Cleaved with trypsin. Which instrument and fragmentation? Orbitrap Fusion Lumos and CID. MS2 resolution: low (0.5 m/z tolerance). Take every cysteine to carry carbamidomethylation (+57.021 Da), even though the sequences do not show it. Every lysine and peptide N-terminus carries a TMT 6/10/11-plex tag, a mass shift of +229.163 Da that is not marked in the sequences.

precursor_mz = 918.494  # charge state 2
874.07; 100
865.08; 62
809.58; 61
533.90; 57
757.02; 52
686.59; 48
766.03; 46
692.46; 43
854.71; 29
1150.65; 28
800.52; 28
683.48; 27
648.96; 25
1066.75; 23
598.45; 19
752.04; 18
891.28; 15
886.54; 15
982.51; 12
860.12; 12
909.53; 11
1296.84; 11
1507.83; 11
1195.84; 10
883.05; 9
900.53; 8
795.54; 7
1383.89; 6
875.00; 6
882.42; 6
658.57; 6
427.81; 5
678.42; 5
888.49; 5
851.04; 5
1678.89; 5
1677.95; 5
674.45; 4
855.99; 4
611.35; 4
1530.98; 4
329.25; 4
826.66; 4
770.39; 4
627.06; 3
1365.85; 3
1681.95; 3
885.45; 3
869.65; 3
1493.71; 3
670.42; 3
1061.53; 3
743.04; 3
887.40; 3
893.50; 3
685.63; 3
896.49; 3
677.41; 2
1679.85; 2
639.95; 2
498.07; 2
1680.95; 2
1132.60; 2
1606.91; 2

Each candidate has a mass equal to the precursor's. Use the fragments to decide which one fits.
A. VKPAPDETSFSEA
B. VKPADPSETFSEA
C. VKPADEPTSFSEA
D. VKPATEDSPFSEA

Option A.

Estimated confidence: 99%
Ions assigned: 770.39 y7; 885.45 y8; 982.51 y9; 1150.65 y11; 1507.83 y12; 329.25 b1; 686.59 b2; 854.71 b4; 1066.75 b6; 533.90 b6++; 1195.84 b7; 598.45 b7++; 1296.84 b8; 648.96 b8++; 1383.89 b9; 692.46 b9++; 1530.98 b10; 766.03 b10++; 809.58 b11++; 874.07 b12++; 1132.60 y11-H2O; 1365.85 b9-H2O; 683.48 b9-H2O++; 757.02 b10-H2O++; 800.52 b11-H2O++; 865.08 b12-H2O++; 658.57 a2; 826.66 a4; 909.53 precursor-H2O++